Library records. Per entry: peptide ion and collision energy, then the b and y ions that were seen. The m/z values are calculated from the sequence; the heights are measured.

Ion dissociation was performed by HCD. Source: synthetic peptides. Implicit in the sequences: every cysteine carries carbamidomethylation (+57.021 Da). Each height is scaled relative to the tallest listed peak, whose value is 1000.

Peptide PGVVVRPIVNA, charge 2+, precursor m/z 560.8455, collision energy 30
155.08:920 [b2+]
204.10:430 [y2+]
254.15:890 [b3+]
303.17:90 [y3+]
304.70:30 [b6++]
353.22:440 [b4+]
409.77:280 [b8++]
452.29:110 [b5+]
459.30:410 [b9++]
513.30:180 [y5+]
516.32:410 [b10++]
608.39:220 [b6+]
669.40:320 [y6+]
768.47:780 [y7+]
818.52:340 [b8+]
867.54:1000 [y8+]
917.59:640 [b9+]
966.61:360 [y9+]
1023.63:760 [y10+]
1031.64:40 [b10+]

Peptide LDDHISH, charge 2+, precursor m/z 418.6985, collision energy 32
156.08:1000 [y1+]
229.12:160 [b2+]
243.11:740 [y2+]
247.13:360 [y4++]
304.64:430 [y5++]
344.15:70 [b3+]
356.19:440 [y3+]
362.16:550 [y6++]
481.20:560 [b4+]
493.25:240 [y4+]
594.29:90 [b5+]
608.28:270 [y5+]
681.32:60 [b6+]
723.31:420 [y6+]

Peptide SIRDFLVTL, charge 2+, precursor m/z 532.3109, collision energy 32
132.10:250 [y1+]
201.12:90 [b2+]
233.15:730 [y2+]
357.22:20 [b3+]
466.76:70 [b8++]
472.25:40 [b4+]
619.32:160 [b5+]
732.40:800 [b6+]
831.47:1000 [b7+]
863.50:40 [y7+]
932.52:180 [b8+]

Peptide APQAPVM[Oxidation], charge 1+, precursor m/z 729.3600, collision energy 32
166.05:340 [y1+]
169.10:80 [b2+]
265.12:90 [y2+]
297.16:340 [b3+]
362.17:1000 [y3+]
368.19:390 [b4+]
433.21:300 [y4+]
465.25:60 [b5+]
564.31:100 [b6+]
658.32:60 [y6+]

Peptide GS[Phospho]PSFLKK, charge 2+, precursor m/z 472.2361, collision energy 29
147.11:1000 [y1+]
225.03:80 [b2+]
275.21:160 [y2+]
360.23:290 [y6++]
388.29:50 [y3+]
535.36:70 [y4+]
622.39:360 [y5+]
719.45:300 [y6+]

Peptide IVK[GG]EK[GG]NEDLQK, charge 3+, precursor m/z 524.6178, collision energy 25
147.11:50 [y1+]
213.16:170 [b2+]
275.17:20 [y2+]
388.26:40 [y3+]
413.74:40 [b5++]
455.30:30 [b3+]
470.76:20 [b6++]
494.76:50 [y7++]
503.28:50 [y4+]
535.29:20 [b7++]
559.28:40 [y8++]
584.34:10 [b4+]
592.80:20 [b8++]
632.33:60 [y5+]
649.34:20 [b9++]
680.35:1000 [y9++]
713.37:30 [b10++]
729.88:370 [y10++]
746.37:100 [y6+]
988.51:10 [y7+]

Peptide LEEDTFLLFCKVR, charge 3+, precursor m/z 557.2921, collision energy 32
175.12:160 [y1+]
243.13:500 [b2+]
274.19:90 [y2+]
281.66:10 [y4++]
355.19:90 [y5++]
372.18:20 [b3+]
402.28:80 [y3+]
411.74:110 [y6++]
468.28:150 [y7++]
487.20:20 [b4+]
541.81:150 [y8++]
562.31:390 [y4+]
588.25:100 [b5+]
592.34:260 [y9++]
649.85:270 [y10++]
709.38:1000 [y5+]
714.37:690 [y11++]
735.32:60 [b6+]
778.89:440 [y12++]
822.47:1000 [y6+]
848.40:40 [b7+]
935.55:550 [y7+]
1082.62:220 [y8+]
1183.67:60 [y9+]
1298.69:40 [y10+]

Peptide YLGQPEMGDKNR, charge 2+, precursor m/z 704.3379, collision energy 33
175.12:60 [y1+]
277.15:390 [b2+]
289.16:20 [y2+]
334.18:110 [b3+]
417.26:150 [y3+]
462.23:80 [b4+]
473.72:260 [y8++]
566.26:70 [y10++]
589.31:80 [y5+]
622.81:40 [y11++]
720.35:120 [y6+]
849.39:60 [y7+]
946.44:1000 [y8+]
1131.52:240 [y10+]

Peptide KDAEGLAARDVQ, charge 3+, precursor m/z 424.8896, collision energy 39
147.08:580 [y1+]
244.13:330 [b2+]
246.14:40 [y2+]
294.66:40 [y5++]
315.17:190 [b3+]
444.21:100 [b4+]
456.75:20 [b9++]
501.23:520 [b5+]
514.26:270 [b10++]
515.27:40 [y10++]
517.27:190 [y4+]
588.31:790 [y5+]
614.31:280 [b6+]
659.35:1000 [y6+]
685.35:30 [b7+]
756.39:20 [b8+]
829.45:20 [y8+]
1027.52:10 [b10+]

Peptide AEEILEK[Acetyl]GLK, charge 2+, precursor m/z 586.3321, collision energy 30
147.11:110 [y1+]
201.09:810 [b2+]
260.20:30 [y2+]
317.22:170 [y3+]
330.13:580 [b3+]
365.23:100 [y6++]
421.77:20 [y7++]
443.21:130 [b4+]
486.29:20 [y8++]
487.32:250 [y4+]
556.30:30 [b5+]
616.37:480 [y5+]
729.45:1000 [y6+]
842.53:540 [y7+]
912.47:10 [b8+]
971.58:710 [y8+]
1100.62:10 [y9+]

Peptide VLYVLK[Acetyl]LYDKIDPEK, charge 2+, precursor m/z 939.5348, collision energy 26
147.11:70 [y1+]
213.16:170 [b2+]
373.21:1000 [y3+]
376.22:310 [b3+]
475.29:140 [b4+]
488.24:160 [y4+]
588.38:70 [b5+]
702.39:130 [y11++]
729.41:230 [y6+]
751.93:160 [y12++]
758.48:180 [b6+]
833.46:420 [y13++]
844.44:50 [y7+]
871.57:60 [b7+]
1007.50:270 [y8+]
1120.59:250 [y9+]
1149.66:50 [b9+]
1290.69:450 [y10+]
1390.83:130 [b11+]
1502.85:60 [y12+]
1505.86:670 [b12+]
1665.91:50 [y13+]